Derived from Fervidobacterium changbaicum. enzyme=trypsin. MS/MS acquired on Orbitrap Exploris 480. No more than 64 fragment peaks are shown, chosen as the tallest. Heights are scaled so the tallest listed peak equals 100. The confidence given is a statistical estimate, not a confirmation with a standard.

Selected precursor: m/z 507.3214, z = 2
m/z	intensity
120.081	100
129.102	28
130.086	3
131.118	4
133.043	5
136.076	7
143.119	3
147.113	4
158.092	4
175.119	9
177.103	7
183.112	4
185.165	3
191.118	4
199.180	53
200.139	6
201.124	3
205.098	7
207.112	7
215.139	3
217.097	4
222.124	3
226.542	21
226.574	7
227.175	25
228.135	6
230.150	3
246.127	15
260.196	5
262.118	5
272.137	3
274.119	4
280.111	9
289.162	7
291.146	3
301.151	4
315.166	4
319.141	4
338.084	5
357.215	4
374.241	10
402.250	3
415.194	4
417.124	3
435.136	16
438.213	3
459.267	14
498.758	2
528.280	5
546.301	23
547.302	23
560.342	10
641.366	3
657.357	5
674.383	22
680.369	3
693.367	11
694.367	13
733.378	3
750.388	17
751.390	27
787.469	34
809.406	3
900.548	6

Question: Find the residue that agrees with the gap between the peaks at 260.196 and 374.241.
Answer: The step is 114.045; asparagine (N) has residue mass 114.043 and matches it.

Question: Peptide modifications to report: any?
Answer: None.

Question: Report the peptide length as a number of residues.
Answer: 9 residues.

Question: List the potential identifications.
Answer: LLINSVNIK 99%

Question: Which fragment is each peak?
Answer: 129.10 is y1-H2O+ | 130.09 is y1-NH3+ | 147.11 is y1+ | 199.18 is a2+ | 227.18 is b2+ | 260.20 is y2+ | 301.15 is int. NSV | 315.17 is int. INS | 357.22 is y3-NH3+ | 374.24 is y3+ | 415.19 is int. NSVN | 560.34 is y5+ | 657.36 is y6-NH3+ | 674.38 is y6+ | 787.47 is y7+ | 900.55 is y8+

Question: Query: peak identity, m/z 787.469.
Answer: The peak at m/z 787.469 is the ion y7+, which here means the last 7 residues (INSVNIK), charge 1+.